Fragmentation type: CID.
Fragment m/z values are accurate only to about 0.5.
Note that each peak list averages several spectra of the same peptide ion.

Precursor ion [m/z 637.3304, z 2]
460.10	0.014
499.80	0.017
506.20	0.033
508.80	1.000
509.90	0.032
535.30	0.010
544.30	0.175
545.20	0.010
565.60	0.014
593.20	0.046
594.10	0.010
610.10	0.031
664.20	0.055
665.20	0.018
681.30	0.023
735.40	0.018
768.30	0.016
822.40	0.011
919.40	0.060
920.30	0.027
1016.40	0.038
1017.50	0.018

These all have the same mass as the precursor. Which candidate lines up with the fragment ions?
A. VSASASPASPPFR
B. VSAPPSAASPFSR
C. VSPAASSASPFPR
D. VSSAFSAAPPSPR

B: VSAPPSAASPFSR. The counts of b and y ions that match are 3 for A, 13 for B, 3 for C and 1 for D.

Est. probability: 99%
Fragment annotation:
y10 2+ 508.80
y11 2+ 544.30
y9 919.40
y6 664.20
y5 593.20
y10 1016.40
y4 506.20
b7 610.10
y9 iso1 920.30
b8 681.30
y10 iso1 1017.50
y6 iso1 665.20
b9 768.30
y5 iso1 594.10